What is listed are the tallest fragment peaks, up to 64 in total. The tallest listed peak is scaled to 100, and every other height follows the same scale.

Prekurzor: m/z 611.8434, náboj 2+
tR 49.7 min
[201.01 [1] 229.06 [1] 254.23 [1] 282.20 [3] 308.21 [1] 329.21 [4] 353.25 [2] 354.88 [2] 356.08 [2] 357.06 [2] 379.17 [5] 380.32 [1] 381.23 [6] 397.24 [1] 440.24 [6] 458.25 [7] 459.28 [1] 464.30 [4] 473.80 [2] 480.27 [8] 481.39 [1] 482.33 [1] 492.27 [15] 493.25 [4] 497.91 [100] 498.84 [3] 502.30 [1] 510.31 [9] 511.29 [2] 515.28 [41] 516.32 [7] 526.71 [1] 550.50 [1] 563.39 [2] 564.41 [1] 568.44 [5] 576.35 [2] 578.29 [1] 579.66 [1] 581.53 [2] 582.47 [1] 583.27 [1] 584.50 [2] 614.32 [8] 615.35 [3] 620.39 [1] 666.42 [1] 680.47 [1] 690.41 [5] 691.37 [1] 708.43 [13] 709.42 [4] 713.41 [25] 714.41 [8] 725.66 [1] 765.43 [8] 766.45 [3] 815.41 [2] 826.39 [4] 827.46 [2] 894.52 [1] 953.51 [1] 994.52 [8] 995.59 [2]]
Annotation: 329.21 is y3 +PGR | 458.25 is y4 +T(fo) | 515.28 is y5 +G | 614.32 is y6 +V | 713.41 is y7 +V | 826.39 is y8 +I | 994.52 is y10 +PA | 497.91 is y10++ | 510.31 is b5 | 708.43 is b7 +VV | 765.43 is b8 +G | 379.17 is b4-H2O | 492.27 is b5-H2O | 690.41 is b7-H2O | 380.32 is b4-H2O isotope | 459.28 is y4 isotope | 511.29 is b5 isotope | 516.32 is y5 isotope | 615.35 is y6 isotope | 691.37 is b7-H2O isotope | 709.42 is b7 isotope | 714.41 is y7 isotope | 766.45 is b8 isotope | 827.46 is y8 isotope | 995.59 is y10 isotope
Proposed peptides:
* EVPAIVVGT(fo)PGR (90%)
Elemental formula: C54H91N15O17
Calculated monoisotopic mass: 1221.6717 Da
Precursor error: +0.4 ppm
Matched intensity: 77%
Cleavages seen: 7 of 11
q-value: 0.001
Taxon: Trypanosoma cruzi
Neutral mass: 1221.672 Da

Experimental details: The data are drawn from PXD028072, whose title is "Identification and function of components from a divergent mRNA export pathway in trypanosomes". Biological source: Trypanosoma cruzi Dm28c. Conditions of this sample: strain: Dm28c; treatment: pull-down bait TcSub2. Enzyme: trypsin. Spectra from LTQ Orbitrap XL ETD. Fragments were measured at unit resolution, so match them within 0.5 m/z.